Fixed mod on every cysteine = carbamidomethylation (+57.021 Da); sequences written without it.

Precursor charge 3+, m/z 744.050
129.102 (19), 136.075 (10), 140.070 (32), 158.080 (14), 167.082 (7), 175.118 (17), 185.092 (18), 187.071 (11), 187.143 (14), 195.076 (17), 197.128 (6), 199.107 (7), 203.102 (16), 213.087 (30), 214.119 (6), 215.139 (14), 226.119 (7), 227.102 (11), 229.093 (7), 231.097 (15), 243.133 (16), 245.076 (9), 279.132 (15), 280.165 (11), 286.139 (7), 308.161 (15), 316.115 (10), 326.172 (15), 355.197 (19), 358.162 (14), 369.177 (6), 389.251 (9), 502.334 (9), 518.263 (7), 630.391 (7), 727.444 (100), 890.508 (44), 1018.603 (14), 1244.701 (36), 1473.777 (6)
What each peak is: immonium Y 136.075, y1 175.118, int(DA) 187.071, int(TL-CO) 187.143, int(TL-H2O) 197.128, int(PE-CO) 199.107, a2 203.102, b2-H2O 213.087, int(VN) 214.119, int(TL) 215.139, int(PQ) 226.119, int(PE) 227.102, int(NN) 229.093, b2 231.097, int(LE) 243.133, int(ED) 245.076, int(DAV) 286.139, int(EDA) 316.115, b3-H2O 326.172, int(PEK) 355.197, int(LED) 358.162, y3 389.251, y4 502.334, int(PEKY) 518.263, y5 630.391, y6 727.444, y7 890.508, y8 1018.603, y10 1244.701
Proposed peptides:
1. ETLEDAVNNPEKYPQLTIR	very strong
Formula: C97H156N26O34
Share of listed intensity explained: 75%
Bond coverage: 9 of 18
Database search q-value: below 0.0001
Protein: Autonomous glycyl radical cofactor (grcA, B4F057)
Protein positions: 81-99
Taxon: Proteus mirabilis
Order taken from the database: E1-T2, L3-N9, P10-E11, T17-I18

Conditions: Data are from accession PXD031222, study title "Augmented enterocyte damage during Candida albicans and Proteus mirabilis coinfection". Organisms in this study: Candida albicans and Proteus mirabilis HI4320. Sample conditions: strain: HI4320; medium: KBM cell culture medium; treatment: none (unconditioned medium); time: 5 h. The peptides result from digestion with trypsin. What were the spectra measured on? Q Exactive HF.